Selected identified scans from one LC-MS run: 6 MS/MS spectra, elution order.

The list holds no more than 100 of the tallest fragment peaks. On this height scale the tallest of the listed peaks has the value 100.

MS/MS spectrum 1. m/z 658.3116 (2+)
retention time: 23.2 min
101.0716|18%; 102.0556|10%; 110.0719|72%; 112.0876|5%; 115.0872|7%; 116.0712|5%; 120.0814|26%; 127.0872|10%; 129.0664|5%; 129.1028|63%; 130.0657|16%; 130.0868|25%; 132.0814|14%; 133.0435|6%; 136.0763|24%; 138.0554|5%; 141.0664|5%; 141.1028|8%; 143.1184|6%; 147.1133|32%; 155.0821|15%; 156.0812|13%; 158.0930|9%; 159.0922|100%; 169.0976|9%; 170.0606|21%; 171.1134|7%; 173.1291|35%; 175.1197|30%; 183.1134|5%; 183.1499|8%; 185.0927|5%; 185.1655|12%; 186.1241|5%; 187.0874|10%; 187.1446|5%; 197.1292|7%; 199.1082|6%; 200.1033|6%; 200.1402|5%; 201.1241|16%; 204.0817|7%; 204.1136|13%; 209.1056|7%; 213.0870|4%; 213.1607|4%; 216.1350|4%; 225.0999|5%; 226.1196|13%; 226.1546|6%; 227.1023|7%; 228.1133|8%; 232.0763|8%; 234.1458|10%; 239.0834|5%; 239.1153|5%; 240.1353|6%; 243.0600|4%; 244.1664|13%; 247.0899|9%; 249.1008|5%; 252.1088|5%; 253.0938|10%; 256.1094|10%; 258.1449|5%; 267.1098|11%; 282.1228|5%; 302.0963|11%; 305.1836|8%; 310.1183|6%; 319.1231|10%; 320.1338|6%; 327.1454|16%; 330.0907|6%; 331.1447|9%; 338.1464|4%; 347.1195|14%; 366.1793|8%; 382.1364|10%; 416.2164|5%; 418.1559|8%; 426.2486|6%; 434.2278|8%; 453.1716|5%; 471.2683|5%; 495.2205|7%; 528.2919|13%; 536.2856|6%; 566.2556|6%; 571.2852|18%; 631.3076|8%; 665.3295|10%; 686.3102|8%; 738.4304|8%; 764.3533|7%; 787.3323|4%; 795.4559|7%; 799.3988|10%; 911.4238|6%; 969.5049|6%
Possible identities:
1) WC[Carbamidomethyl]AVLDHEASK (prob. 99%)
Theoretical neutral mass: 1314.6027 Da
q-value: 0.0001
Source protein: Transferrin-like domain-containing protein (Tf, H0UWJ0)
Precursor neutral mass: 1314.609 Da
Peak labels:
102.0556  immonium E
110.0719  immonium H
129.1028  y1-H2O
130.0868  y1-NH3
133.0435  immonium C(cam)
147.1133  y1
159.0922  immonium W
216.1350  y2-H2O
234.1458  y2
305.1836  y3
319.1231  a2
331.1447  internal-C[Carbamidomethyl]AV
338.1464  internal-HEA
347.1195  b2
366.1793  internal-LDH
382.1364  internal-DHE
416.2164  y4-H2O
418.1559  b3
434.2278  y4
453.1716  internal-DHEA
495.2205  internal-LDHE
571.2852  y5
686.3102  y6
799.3988  y7
969.5049  y9

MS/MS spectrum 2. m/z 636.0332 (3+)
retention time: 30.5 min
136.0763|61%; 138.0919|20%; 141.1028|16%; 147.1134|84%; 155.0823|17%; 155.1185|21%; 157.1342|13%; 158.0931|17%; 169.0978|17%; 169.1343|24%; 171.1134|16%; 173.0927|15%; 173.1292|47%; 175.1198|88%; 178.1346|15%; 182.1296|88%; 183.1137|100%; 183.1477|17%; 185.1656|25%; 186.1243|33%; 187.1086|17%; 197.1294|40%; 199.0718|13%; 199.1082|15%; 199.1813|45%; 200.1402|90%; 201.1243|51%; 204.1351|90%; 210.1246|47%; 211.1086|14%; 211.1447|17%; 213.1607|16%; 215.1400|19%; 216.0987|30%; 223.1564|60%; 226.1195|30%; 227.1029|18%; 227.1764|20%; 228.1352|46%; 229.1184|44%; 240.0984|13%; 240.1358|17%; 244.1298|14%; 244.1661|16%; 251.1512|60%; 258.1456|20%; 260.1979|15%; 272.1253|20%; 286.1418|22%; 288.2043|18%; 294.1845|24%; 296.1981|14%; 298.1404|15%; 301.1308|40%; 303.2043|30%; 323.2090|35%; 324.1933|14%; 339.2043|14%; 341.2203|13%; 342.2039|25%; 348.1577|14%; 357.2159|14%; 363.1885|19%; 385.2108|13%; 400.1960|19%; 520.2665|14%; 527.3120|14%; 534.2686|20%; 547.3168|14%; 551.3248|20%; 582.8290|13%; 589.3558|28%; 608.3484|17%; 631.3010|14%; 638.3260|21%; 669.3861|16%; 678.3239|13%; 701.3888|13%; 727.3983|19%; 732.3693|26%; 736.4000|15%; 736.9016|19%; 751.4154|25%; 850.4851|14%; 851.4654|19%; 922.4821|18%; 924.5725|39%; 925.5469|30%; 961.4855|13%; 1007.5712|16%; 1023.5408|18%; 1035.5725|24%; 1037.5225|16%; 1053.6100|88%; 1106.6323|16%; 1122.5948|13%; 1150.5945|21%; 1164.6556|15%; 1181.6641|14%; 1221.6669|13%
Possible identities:
1) QVLLDGVQPSRPEALVGK (prob. 99%)
Theoretical neutral mass: 1905.0684 Da
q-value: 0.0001
Source protein: Complement C3 (C3, P12387)
Precursor neutral mass: 1905.078 Da
Peak labels:
147.1134  y1
186.1243  y2-H2O
187.1086  y2-NH3
200.1402  a2
204.1351  y2
210.1246  b2-H2O
211.1086  b2-NH3
228.1352  b2
244.1661  y5²⁺
272.1253  internal-DGV
286.1418  internal-LDG
298.1404  internal-PEA
303.2043  y3
323.2090  b3-H2O
324.1933  b3-NH3
341.2203  b3
342.2039  internal-LLD
357.2159  y7²⁺
385.2108  internal-LDGV
527.3120  y10²⁺
551.3248  b5-H2O
582.8290  y11-NH3²⁺
608.3484  b6-H2O
638.3260  internal-PSRPEA
669.3861  y13²⁺
736.9016  b14-H2O²⁺
1053.6100  y10
1181.6641  y11

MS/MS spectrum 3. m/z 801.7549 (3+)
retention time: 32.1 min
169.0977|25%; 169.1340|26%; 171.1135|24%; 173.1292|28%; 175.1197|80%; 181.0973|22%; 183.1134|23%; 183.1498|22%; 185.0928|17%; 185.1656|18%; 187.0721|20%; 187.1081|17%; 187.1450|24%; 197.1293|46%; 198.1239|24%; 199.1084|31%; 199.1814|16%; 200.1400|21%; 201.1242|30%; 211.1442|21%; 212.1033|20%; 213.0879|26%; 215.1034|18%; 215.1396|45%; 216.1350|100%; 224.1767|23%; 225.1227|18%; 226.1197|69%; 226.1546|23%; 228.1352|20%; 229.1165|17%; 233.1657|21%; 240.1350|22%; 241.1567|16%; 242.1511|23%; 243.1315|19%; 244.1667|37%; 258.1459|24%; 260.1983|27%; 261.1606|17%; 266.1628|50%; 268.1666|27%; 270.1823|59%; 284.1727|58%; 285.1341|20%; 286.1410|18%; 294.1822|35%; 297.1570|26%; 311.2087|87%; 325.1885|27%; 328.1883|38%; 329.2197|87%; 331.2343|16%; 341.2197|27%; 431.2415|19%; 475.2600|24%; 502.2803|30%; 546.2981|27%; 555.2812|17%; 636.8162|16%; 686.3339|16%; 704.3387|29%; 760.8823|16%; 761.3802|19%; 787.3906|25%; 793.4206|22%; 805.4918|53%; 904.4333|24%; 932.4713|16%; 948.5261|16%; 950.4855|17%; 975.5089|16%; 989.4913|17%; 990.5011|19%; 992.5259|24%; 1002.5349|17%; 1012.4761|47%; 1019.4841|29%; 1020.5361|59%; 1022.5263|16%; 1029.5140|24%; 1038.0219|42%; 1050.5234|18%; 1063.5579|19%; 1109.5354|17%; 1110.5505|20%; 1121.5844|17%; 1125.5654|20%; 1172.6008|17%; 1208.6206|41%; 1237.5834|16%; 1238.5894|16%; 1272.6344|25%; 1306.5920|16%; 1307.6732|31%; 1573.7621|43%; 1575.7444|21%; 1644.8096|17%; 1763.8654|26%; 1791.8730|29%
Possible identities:
1) SKLPGITADGREDLFVSDAFHK (prob. 99%)
Theoretical neutral mass: 2402.2230 Da
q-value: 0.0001
Source protein: Antithrombin-III (Q9WTT1)
Precursor neutral mass: 2402.243 Da
Peak labels:
198.1239  b2-H2O
199.1084  b2-NH3
216.1350  b2
242.1511  b5²⁺
243.1315  y4-NH3²⁺
266.1628  y2-H2O
268.1666  internal-LPG
284.1727  y2
311.2087  b3-H2O
329.2197  b3
431.2415  y3
475.2600  internal-DLFV
502.2803  y4
555.2812  internal-PGITAD
686.3339  y6-H2O
704.3387  y6
760.8823  y13²⁺
761.3802  y13²⁺ iso1
904.4333  y16²⁺
932.4713  y8-H2O
950.4855  y8
989.4913  y18²⁺
1029.5140  y19-NH3²⁺
1038.0219  y19²⁺
1063.5579  y9

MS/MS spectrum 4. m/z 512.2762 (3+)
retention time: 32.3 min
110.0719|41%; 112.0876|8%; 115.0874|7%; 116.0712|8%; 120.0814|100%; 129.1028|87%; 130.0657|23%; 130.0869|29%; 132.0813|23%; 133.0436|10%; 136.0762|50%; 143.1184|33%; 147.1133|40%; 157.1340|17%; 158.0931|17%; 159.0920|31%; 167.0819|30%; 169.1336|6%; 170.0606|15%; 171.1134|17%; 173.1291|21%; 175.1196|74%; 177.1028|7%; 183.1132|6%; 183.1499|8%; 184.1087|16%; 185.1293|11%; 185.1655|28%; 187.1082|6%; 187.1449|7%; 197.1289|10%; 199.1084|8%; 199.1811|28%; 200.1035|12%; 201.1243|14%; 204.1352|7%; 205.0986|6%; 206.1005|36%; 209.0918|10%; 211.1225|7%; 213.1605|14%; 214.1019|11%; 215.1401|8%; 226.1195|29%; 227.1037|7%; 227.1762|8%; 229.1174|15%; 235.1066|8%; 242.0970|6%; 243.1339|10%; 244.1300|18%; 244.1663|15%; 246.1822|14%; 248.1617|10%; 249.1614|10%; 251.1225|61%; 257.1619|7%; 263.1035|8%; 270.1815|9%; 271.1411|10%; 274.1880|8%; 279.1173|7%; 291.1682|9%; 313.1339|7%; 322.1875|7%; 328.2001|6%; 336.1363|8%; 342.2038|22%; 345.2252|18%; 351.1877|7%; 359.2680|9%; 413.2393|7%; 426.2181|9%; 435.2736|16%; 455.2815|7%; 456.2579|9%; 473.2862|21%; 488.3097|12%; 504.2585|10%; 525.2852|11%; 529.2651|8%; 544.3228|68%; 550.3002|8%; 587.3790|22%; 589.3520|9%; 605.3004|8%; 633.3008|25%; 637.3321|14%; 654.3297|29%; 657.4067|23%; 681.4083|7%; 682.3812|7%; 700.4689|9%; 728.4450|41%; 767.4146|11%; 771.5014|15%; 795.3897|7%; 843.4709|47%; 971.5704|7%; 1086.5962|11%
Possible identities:
1) MFGIDKDAIAQAVR (prob. 99%)
Theoretical neutral mass: 1533.7973 Da
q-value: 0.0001
Source protein: transketolase (TKT, H0UT42)
Precursor neutral mass: 1533.807 Da
Peak labels:
112.0876  immonium R-NH3
120.0814  immonium F
158.0931  y1-NH3
175.1196  y1
251.1225  a2
257.1619  y2-NH3
271.1411  internal-AQA
274.1880  y2
279.1173  b2
328.2001  y3-NH3
336.1363  b3
345.2252  y3
456.2579  y4-NH3
473.2862  y4
544.3228  y5
657.4067  y6
728.4450  y7
843.4709  y8
971.5704  y9
1086.5962  y10

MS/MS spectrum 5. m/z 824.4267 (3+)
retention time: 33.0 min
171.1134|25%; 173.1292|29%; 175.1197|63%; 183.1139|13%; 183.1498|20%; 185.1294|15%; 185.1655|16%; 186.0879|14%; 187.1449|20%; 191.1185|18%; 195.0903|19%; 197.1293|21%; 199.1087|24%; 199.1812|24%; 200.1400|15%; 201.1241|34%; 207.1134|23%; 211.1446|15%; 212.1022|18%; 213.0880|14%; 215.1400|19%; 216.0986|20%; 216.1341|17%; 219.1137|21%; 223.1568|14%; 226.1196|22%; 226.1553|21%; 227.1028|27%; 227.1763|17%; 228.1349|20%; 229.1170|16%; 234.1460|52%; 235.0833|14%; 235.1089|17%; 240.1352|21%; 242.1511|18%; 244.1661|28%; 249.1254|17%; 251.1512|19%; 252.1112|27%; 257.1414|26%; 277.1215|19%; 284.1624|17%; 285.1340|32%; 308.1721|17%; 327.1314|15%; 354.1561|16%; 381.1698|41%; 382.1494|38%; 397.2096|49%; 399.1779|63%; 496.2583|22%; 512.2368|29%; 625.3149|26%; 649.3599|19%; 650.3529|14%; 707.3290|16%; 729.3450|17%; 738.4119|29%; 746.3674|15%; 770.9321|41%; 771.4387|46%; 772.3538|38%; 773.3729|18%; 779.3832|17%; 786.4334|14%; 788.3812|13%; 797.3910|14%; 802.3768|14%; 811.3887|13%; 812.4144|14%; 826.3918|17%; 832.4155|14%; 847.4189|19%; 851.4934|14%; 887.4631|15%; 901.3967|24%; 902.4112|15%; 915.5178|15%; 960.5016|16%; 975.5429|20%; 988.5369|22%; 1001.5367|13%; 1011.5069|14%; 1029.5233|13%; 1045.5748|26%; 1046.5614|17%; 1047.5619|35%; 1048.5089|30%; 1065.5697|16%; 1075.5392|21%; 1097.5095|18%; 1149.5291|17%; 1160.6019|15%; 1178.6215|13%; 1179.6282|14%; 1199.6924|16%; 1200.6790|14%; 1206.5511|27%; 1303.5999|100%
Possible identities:
1) FNHFSLTLNTNHGHILLDYSK (prob. 99%)
Theoretical neutral mass: 2470.2393 Da
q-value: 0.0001
Source protein: Glucose-6-phosphate isomerase (GPI, H0VCM3)
Precursor neutral mass: 2470.258 Da
Peak labels:
199.1087  y3²⁺
216.1341  y2-H2O
234.1460  y2
308.1721  internal-GHI
381.1698  b3-H2O
382.1494  b3-NH3
397.2096  y3
399.1779  b3
512.2368  y4
625.3149  y5
729.3450  b6-NH3
738.4119  y6
746.3674  b6
802.3768  b14-NH3²⁺
847.4189  b7
851.4934  y7
960.5016  b8
988.5369  y8
1029.5233  b18-NH3²⁺
1045.5748  y9

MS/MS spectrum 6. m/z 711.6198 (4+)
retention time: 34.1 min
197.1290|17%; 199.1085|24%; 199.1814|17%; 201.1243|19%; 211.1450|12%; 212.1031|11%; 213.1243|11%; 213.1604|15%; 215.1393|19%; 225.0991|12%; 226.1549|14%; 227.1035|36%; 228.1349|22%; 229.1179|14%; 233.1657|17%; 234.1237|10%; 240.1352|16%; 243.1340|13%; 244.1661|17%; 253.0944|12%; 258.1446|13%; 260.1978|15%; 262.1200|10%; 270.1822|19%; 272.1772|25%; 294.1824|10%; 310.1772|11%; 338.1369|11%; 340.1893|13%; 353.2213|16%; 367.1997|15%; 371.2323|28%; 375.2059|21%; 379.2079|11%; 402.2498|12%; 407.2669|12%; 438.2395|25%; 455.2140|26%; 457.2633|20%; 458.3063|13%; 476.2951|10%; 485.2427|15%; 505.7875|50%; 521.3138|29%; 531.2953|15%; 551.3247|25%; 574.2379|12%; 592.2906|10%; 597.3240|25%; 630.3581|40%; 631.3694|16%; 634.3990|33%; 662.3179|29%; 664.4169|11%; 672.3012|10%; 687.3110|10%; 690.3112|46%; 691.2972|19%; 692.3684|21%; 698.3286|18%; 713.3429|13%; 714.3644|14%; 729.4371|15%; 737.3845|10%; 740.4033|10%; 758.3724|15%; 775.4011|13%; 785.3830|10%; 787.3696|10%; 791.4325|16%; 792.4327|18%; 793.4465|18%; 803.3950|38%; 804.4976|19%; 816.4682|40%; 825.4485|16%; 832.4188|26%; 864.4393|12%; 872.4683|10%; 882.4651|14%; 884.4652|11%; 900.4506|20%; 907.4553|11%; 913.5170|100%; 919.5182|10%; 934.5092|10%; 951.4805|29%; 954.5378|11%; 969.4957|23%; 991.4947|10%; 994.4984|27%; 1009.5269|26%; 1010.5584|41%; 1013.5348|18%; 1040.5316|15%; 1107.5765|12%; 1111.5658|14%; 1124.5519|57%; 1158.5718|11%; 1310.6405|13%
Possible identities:
1) KIEPELDGSAAVTSHDSSTNGLINFIK (prob. 90%)
Theoretical neutral mass: 2842.4349 Da
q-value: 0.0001
Source protein: Glucose-6-phosphate isomerase (GPI, H0VCM3)
Precursor neutral mass: 2842.450 Da
Peak labels:
260.1978  y2
353.2213  b3-H2O
371.2323  b3
407.2669  y3
485.2427  b9²⁺
521.3138  y4
597.3240  b5
634.3990  y5
714.3644  y13-H2O²⁺
758.3724  y14-NH3²⁺
804.4976  y7
825.4485  b7
864.4393  b8-H2O
882.4651  b8
951.4805  b9-H2O
969.4957  b9
1040.5316  b10
1111.5658  b11

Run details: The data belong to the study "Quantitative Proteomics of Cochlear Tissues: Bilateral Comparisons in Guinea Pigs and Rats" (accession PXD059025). Organisms in this study: Rattus norvegicus and Cavia porcellus. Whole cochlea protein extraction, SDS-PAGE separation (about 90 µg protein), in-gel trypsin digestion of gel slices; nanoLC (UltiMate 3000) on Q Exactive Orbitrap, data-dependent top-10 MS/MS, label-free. Experimental condition: run type: fraction series; material: cochlea (whole tissue); health: healthy; extract: SDS-PAGE in-gel trypsin digest; fraction: gel slice 4. Digestion of the proteins employed trypsin. Instrument and fragmentation method: Q Exactive, HCD.